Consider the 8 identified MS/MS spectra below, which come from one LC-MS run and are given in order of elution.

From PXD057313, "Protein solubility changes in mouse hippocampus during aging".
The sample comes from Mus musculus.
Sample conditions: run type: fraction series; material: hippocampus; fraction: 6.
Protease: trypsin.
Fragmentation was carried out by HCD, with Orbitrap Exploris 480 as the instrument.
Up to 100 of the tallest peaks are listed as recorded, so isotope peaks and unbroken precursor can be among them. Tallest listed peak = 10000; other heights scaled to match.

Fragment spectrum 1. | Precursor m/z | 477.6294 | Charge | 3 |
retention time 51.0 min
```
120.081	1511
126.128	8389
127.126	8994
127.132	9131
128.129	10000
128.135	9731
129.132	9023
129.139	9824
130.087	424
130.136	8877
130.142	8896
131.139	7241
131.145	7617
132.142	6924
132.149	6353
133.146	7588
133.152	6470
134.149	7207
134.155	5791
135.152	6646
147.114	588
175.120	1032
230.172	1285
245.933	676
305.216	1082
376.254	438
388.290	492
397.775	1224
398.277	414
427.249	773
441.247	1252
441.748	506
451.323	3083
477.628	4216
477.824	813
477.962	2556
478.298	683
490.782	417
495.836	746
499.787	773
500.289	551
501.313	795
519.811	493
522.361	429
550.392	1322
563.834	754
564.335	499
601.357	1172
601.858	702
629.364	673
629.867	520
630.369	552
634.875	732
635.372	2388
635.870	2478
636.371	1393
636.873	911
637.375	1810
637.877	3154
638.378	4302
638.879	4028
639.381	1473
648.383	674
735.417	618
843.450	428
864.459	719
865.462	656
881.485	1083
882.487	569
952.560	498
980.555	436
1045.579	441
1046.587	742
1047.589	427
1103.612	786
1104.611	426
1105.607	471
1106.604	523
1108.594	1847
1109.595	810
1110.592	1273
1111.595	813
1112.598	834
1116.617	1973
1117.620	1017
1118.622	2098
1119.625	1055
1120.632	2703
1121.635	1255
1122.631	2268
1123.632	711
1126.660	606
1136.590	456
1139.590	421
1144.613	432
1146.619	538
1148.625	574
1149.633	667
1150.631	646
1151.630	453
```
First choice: (+304.21)-RGFSEVK(+304.21)
Confidence: very likely
Calculated mass: 1429.8538 Da | Explained intensity: 72% | Cleavages seen: 2 of 6 | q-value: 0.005 | Taxon: Mus musculus | Measured neutral mass: 1429.866 Da
Peaks accounted for: Imm-F (120.081) | tag reporter (126.128) | tag reporter (127.126) | tag reporter (127.132) | tag reporter (128.129) | tag reporter (128.135) | tag reporter (129.132) | tag reporter (129.139) | tag reporter (130.136) | tag reporter (130.142) | tag reporter (131.139) | tag reporter (131.145) | tag reporter (132.142) | tag reporter (132.149) | tag reporter (133.146) | tag reporter (133.152) | tag reporter (134.149) | tag reporter (134.155) | tag reporter (135.152) | intact tag (305.216) | b5^2 (441.247) | b5^2+i (441.748) | y1 (451.323) | precursor^3 (477.628) | precursor^3+i (477.962) | precursor^3+2i (478.298) | b6^2 (490.782) | b2-NH3 (501.313) | y2 (550.392) | b3-NH3 (648.383) | b4-NH3 (735.417) | b5-NH3 (864.459) | b5-NH3+i (865.462) | b5 (881.485) | b5+i (882.487) | a6 (952.560) | b6 (980.555)

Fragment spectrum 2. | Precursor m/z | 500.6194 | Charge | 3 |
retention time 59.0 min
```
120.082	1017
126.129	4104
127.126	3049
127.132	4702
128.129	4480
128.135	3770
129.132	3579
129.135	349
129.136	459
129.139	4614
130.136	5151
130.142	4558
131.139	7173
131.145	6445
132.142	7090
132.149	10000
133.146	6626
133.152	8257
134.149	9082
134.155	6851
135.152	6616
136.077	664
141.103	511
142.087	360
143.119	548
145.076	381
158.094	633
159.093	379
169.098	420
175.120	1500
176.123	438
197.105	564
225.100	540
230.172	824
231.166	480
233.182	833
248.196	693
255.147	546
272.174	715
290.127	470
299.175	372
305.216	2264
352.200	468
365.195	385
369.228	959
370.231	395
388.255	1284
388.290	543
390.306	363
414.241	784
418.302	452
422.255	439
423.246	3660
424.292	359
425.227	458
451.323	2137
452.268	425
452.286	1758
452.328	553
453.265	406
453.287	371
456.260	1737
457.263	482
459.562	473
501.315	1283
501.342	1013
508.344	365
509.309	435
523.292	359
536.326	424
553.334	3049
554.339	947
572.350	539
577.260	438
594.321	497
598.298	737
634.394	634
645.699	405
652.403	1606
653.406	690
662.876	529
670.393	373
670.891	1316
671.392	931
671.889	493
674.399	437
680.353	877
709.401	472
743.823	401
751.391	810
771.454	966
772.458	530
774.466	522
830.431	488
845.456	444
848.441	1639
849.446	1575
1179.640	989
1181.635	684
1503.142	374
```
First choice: (+304.21)-FTVPASHSPPR
Confidence: near certain
Calculated mass: 1498.8217 Da | Explained intensity: 79% | Cleavages seen: 9 of 10 | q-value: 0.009 | Taxon: Mus musculus | Measured neutral mass: 1498.836 Da
Peaks accounted for: Imm-F (120.082) | tag reporter (126.129) | tag reporter (127.126) | tag reporter (127.132) | tag reporter (128.129) | tag reporter (128.135) | tag reporter (129.132) | tag reporter (129.135) | tag reporter (129.136) | tag reporter (129.139) | tag reporter (130.136) | tag reporter (130.142) | tag reporter (131.139) | tag reporter (131.145) | tag reporter (132.142) | tag reporter (132.149) | tag reporter (133.146) | tag reporter (133.152) | tag reporter (134.149) | tag reporter (134.155) | tag reporter (135.152) | y1-NH3 (158.094) | y1 (175.120) | y1+i (176.123) | y2-NH3 (255.147) | y2 (272.174) | intact tag (305.216) | y3-NH3 (352.200) | y3 (369.228) | y3+i (370.231) | a1 (424.292) | b1 (452.286) | b1+i (453.287) | y4 (456.260) | y4+i (457.263) | b2 (553.334) | b2+i (554.339) | b3-H2O (634.394) | b3 (652.403) | b3+i (653.406) | y6 (680.353) | y7 (751.391) | y8-H2O (830.431) | y8 (848.441) | y8+i (849.446)

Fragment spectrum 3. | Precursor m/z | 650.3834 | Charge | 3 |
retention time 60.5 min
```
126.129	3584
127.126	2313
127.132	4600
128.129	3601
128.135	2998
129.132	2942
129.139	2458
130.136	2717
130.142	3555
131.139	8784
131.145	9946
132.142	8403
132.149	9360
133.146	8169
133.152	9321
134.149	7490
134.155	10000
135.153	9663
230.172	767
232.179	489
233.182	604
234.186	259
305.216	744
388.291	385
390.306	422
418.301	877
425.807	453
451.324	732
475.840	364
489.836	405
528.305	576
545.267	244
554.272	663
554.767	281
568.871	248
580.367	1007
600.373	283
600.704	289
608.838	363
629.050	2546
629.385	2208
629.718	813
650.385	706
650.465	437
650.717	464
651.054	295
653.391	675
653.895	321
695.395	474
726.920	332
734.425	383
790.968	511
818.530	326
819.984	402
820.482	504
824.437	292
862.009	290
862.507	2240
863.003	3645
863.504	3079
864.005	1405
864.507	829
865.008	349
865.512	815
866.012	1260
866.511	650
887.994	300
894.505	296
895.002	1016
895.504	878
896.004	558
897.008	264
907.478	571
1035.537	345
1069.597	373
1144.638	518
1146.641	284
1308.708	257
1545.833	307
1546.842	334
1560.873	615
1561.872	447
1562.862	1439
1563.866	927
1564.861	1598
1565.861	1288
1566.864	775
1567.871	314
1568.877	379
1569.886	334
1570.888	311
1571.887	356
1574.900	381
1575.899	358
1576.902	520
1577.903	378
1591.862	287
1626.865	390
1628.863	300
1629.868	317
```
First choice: (+304.21)-LK(+304.21)QM(+15.99)EDEK(+304.21)
Confidence: very likely
Calculated mass: 1948.1121 Da | Explained intensity: 75% | Cleavages seen: 7 of 7 | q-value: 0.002 | Taxon: Mus musculus | Measured neutral mass: 1948.128 Da
Peaks accounted for: tag reporter (126.129) | tag reporter (127.126) | tag reporter (127.132) | tag reporter (128.129) | tag reporter (128.135) | tag reporter (129.132) | tag reporter (129.139) | tag reporter (130.136) | tag reporter (130.142) | tag reporter (131.139) | tag reporter (131.145) | tag reporter (132.142) | tag reporter (132.149) | tag reporter (133.146) | tag reporter (133.152) | tag reporter (134.149) | tag reporter (134.155) | tag reporter (135.153) | intact tag (305.216) | a1 (390.306) | b1 (418.301) | b2^2 (425.807) | y1 (451.324) | b3^2 (489.836) | y2 (580.367) | precursor-CH4SO^3 (629.050) | precursor-CH4SO^3+i (629.385) | precursor-CH4SO^3+2i (629.718) | precursor^3 (650.385) | precursor^3+i (650.717) | precursor^3+2i (651.054) | y3 (695.395) | y4 (824.437) | y5-CH4SO (907.478) | y6-CH4SO (1035.537)

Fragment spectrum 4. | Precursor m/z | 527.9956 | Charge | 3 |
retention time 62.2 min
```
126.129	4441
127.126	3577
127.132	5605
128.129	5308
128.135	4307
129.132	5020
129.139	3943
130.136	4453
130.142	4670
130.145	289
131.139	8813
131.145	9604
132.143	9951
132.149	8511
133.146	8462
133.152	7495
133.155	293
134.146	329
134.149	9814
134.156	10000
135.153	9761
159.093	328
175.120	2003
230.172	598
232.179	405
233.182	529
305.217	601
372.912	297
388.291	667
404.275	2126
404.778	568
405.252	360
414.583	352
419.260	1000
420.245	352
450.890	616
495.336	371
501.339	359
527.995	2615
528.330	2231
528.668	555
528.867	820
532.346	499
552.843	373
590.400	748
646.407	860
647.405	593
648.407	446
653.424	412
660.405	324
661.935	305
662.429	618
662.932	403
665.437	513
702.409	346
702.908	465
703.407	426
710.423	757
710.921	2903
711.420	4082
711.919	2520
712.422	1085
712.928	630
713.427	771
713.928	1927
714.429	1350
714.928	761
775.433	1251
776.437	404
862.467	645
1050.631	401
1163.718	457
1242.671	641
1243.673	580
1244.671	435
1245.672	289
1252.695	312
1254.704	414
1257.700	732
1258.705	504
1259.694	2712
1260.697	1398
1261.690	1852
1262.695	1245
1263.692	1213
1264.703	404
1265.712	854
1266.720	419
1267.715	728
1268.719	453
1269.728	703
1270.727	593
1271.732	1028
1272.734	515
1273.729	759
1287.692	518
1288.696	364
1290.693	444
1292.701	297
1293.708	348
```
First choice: (+304.21)-NLQDSIK(+304.21)R
Confidence: near certain
Calculated mass: 1580.9495 Da | Explained intensity: 74% | Cleavages seen: 6 of 7 | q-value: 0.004 | Taxon: Mus musculus | Measured neutral mass: 1580.965 Da
Peaks accounted for: tag reporter (126.129) | tag reporter (127.126) | tag reporter (127.132) | tag reporter (128.129) | tag reporter (128.135) | tag reporter (129.132) | tag reporter (129.139) | tag reporter (130.136) | tag reporter (130.142) | tag reporter (130.145) | tag reporter (131.139) | tag reporter (131.145) | tag reporter (132.143) | tag reporter (132.149) | tag reporter (133.146) | tag reporter (133.152) | tag reporter (133.155) | tag reporter (134.146) | tag reporter (134.149) | tag reporter (134.156) | tag reporter (135.153) | y1 (175.120) | intact tag (305.217) | y4^2 (404.275) | y4^2+i (404.778) | b1 (419.260) | precursor^3 (527.995) | precursor^3+i (528.330) | precursor^3+2i (528.668) | b2 (532.346) | y2-NH3 (590.400) | b3 (660.405) | b4 (775.433) | b4+i (776.437) | b5 (862.467) | y6 (1050.631) | y7 (1163.718)

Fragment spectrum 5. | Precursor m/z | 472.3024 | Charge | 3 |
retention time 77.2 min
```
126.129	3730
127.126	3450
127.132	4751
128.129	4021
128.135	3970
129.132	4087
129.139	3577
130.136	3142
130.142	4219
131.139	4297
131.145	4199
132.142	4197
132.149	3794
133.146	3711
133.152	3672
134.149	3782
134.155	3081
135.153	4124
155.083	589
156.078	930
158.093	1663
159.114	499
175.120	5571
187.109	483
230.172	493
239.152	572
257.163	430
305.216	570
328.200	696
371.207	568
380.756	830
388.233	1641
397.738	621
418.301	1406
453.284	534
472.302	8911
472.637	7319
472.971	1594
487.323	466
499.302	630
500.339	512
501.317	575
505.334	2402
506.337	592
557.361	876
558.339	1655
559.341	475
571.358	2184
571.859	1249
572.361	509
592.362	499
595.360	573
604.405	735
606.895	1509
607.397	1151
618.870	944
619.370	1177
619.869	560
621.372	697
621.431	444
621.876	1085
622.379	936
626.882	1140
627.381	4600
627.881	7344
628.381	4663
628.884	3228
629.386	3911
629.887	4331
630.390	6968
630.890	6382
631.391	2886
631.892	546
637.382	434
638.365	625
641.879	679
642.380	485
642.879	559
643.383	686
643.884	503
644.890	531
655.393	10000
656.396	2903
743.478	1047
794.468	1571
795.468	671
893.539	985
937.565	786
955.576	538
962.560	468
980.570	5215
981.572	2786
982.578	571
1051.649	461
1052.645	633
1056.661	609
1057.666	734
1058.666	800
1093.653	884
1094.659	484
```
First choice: (+304.21)-LSVRPGIGGVR
Confidence: near certain
Calculated mass: 1413.8741 Da | Explained intensity: 67% | Cleavages seen: 9 of 10 | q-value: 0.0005 | Taxon: Mus musculus | Measured neutral mass: 1413.885 Da
Peaks accounted for: tag reporter (126.129) | tag reporter (127.126) | tag reporter (127.132) | tag reporter (128.129) | tag reporter (128.135) | tag reporter (129.132) | tag reporter (129.139) | tag reporter (130.136) | tag reporter (130.142) | tag reporter (131.139) | tag reporter (131.145) | tag reporter (132.142) | tag reporter (132.149) | tag reporter (133.146) | tag reporter (133.152) | tag reporter (134.149) | tag reporter (134.155) | tag reporter (135.153) | int PG (155.083) | y1-NH3 (158.093) | int SV-CO (159.114) | y1 (175.120) | int SV (187.109) | y2-NH3 (257.163) | intact tag (305.216) | y7^2 (328.200) | y4-NH3 (371.207) | b4^2 (380.756) | y4 (388.233) | y8-NH3^2 (397.738) | b1 (418.301) | precursor^3 (472.302) | precursor^3+i (472.637) | precursor^3+2i (472.971) | b2-H2O (487.323) | y10^2 (499.302) | y5 (501.317) | b2 (505.334) | b2+i (506.337) | y6 (558.339) | y6+i (559.341) | b9^2 (571.358) | b9^2+i (571.859) | b9^2+2i (572.361) | b3 (604.405) | y7-NH3 (638.365) | y7 (655.393) | y7+i (656.396) | b4-NH3 (743.478) | y8-NH3 (794.468) | y8-NH3+i (795.468) | y9-NH3 (893.539) | y10-NH3 (980.570) | y10-NH3+i (981.572) | y10-NH3+2i (982.578)

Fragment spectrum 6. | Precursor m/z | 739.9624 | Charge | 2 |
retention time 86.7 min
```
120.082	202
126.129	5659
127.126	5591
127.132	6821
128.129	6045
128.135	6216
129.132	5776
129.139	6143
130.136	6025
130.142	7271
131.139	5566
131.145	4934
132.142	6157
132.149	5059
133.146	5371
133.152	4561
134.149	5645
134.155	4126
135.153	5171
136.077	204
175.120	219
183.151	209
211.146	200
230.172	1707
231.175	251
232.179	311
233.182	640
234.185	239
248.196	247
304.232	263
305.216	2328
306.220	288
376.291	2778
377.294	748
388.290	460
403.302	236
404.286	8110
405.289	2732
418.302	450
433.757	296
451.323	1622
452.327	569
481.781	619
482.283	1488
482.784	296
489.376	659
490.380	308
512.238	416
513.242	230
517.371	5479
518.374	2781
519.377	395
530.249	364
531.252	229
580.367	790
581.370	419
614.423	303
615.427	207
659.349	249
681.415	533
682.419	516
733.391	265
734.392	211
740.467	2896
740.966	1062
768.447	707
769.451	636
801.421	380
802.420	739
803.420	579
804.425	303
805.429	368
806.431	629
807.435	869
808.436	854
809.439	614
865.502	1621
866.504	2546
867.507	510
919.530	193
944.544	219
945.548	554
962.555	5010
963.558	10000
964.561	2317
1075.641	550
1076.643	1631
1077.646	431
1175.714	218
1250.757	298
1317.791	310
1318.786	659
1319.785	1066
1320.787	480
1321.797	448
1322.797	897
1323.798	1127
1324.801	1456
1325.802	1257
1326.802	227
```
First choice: (+304.21)-VLPPSTEK(+304.21)
Confidence: near certain
Calculated mass: 1477.9001 Da | Explained intensity: 76% | Cleavages seen: 7 of 7 | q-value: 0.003 | Measured neutral mass: 1477.910 Da
Peaks accounted for: tag reporter (126.129) | tag reporter (127.126) | tag reporter (127.132) | tag reporter (128.129) | tag reporter (128.135) | tag reporter (129.132) | tag reporter (129.139) | tag reporter (130.136) | tag reporter (130.142) | tag reporter (131.139) | tag reporter (131.145) | tag reporter (132.142) | tag reporter (132.149) | tag reporter (133.146) | tag reporter (133.152) | tag reporter (134.149) | tag reporter (134.155) | tag reporter (135.153) | int LP-CO (183.151) | int LP (211.146) | intact tag (305.216) | intact tag+i (306.220) | a1 (376.291) | a1+i (377.294) | b1 (404.286) | b1+i (405.289) | y1 (451.323) | y1+i (452.327) | y6^2 (481.781) | a2 (489.376) | a2+i (490.380) | int PPSTE (512.238) | int PPSTE+i (513.242) | b2 (517.371) | b2+i (518.374) | b2+2i (519.377) | y2 (580.367) | y2+i (581.370) | b3 (614.423) | b3+i (615.427) | y3 (681.415) | y4 (768.447) | y4+i (769.451) | y5 (865.502) | y6-H2O (944.544) | y6 (962.555) | y7 (1075.641)

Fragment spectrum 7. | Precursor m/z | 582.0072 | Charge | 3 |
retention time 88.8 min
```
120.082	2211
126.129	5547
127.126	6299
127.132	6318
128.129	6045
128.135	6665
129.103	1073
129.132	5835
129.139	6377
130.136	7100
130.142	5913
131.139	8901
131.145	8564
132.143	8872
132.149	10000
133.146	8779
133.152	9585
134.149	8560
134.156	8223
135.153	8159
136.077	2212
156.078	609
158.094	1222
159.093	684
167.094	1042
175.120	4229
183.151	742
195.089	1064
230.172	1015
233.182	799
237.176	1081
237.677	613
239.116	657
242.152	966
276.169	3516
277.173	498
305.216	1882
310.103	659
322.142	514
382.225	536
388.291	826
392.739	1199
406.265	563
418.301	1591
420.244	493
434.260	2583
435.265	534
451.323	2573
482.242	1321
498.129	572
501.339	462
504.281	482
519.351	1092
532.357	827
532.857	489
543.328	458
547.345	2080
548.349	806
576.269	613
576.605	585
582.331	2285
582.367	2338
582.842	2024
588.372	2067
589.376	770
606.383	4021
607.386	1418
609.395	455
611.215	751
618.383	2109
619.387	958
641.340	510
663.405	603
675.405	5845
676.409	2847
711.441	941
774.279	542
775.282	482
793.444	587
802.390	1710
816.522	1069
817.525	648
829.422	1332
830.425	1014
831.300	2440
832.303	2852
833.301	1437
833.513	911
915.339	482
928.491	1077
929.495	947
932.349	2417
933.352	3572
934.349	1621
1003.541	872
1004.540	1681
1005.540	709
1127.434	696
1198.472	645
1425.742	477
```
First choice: (+304.21)-LTSPIVSTHLDTR
Confidence: near certain
Calculated mass: 1742.9851 Da | Explained intensity: 68% | Cleavages seen: 9 of 12 | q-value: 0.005 | Taxon: Mus musculus | Measured neutral mass: 1743.000 Da
Peaks accounted for: tag reporter (126.129) | tag reporter (127.126) | tag reporter (127.132) | tag reporter (128.129) | tag reporter (128.135) | tag reporter (129.132) | tag reporter (129.139) | tag reporter (130.136) | tag reporter (130.142) | tag reporter (131.139) | tag reporter (131.145) | tag reporter (132.143) | tag reporter (132.149) | tag reporter (133.146) | tag reporter (133.152) | tag reporter (134.149) | tag reporter (134.156) | tag reporter (135.153) | y1-NH3 (158.094) | y1 (175.120) | y2 (276.169) | y2+i (277.173) | intact tag (305.216) | b1 (418.301) | b2-H2O (501.339) | y4 (504.281) | b2 (519.351) | b3-H2O (588.372) | b3-H2O+i (589.376) | b3 (606.383) | b3+i (607.386) | y5 (641.340) | b5 (816.522) | b5+i (817.525) | y7 (829.422) | y7+i (830.425) | y8 (928.491) | y8+i (929.495)

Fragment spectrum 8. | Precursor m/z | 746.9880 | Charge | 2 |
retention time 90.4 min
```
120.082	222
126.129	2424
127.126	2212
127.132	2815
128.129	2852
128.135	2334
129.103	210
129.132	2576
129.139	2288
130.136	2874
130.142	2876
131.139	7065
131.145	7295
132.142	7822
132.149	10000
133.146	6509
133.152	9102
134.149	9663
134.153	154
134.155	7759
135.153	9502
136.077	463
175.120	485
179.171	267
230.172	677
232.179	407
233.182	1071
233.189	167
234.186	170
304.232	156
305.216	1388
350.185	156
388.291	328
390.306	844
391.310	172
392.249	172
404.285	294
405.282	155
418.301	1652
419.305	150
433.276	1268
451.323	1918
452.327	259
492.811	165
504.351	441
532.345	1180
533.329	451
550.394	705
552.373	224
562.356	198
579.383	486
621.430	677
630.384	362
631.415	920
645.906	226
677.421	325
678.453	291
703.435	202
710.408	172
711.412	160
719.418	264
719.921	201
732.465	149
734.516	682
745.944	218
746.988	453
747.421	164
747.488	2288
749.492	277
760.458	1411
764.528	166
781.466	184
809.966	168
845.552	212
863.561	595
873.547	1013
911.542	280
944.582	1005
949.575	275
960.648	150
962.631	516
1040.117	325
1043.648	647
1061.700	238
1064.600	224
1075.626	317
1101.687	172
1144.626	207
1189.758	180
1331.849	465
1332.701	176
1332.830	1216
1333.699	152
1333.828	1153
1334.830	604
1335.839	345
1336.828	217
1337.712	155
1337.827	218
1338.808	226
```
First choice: (+304.21)-VEPVLVTK(+304.21)
Confidence: very likely
Calculated mass: 1491.9522 Da | Explained intensity: 76% | Cleavages seen: 6 of 7 | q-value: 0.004 | Taxon: Mus musculus | Measured neutral mass: 1491.961 Da
Peaks accounted for: tag reporter (126.129) | tag reporter (127.126) | tag reporter (127.132) | tag reporter (128.129) | tag reporter (128.135) | tag reporter (129.132) | tag reporter (129.139) | tag reporter (130.136) | tag reporter (130.142) | tag reporter (131.139) | tag reporter (131.145) | tag reporter (132.142) | tag reporter (132.149) | tag reporter (133.146) | tag reporter (133.152) | tag reporter (134.149) | tag reporter (134.153) | tag reporter (134.155) | tag reporter (135.153) | intact tag (305.216) | b1 (404.285) | y1 (451.323) | y1+i (452.327) | b2 (533.329) | y2 (552.373) | b3 (630.384) | precursor^2 (746.988) | y4 (764.528) | y6 (960.648)